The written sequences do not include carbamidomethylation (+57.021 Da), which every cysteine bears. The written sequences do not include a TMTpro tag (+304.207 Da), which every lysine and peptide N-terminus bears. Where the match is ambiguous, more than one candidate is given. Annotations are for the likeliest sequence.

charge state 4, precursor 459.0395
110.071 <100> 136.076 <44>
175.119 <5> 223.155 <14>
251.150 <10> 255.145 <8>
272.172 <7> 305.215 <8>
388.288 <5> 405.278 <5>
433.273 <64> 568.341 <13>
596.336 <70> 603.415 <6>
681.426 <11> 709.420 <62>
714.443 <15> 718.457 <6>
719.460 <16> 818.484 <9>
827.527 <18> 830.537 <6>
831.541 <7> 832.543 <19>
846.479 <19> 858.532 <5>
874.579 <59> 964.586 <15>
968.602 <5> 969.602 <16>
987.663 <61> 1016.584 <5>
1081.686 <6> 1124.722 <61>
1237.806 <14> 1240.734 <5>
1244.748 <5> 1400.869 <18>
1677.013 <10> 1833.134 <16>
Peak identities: 110.071 is immonium H, 136.076 is immonium Y, 175.119 is y1, 223.155 is int(LH-CO), 251.150 is int(LH), 255.145 is y2-NH3, 272.172 is y2, 305.215 is whole tag, 405.278 is a1, 433.273 is b1, 568.341 is a2, 596.336 is b2, 603.415 is int(GLK), 681.426 is a3, 709.420 is b3, 818.484 is a4, 846.479 is b4, 874.579 is y5, 987.663 is y6, 1016.584 is b6, 1124.722 is y7, 1237.806 is y8, 1400.869 is y9, 1833.134 is parent
Interpretation: QYLHIGLKPR
Probability: 99%
Mods: only the fixed ones | Formula: C73[13C]14H143N19[15N]4O19 | Matched intensity: 81% | Cleavages seen: 8 of 9 | Protein match: Neuroligin-2 (Nlgn2, Q62888) | Protein positions: 579-588 | Taxon: Rattus norvegicus

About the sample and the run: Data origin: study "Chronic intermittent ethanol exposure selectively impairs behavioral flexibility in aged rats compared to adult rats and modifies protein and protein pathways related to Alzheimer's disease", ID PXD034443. Sampled organism(s): Rattus norvegicus. Sample details: material: hippocampus; time: young adult (8 weeks old at start); tmt mix: ethanol gavage and water gavage rats; fraction: 22. Proteins were digested with trypsin. Measured on Q Exactive HF.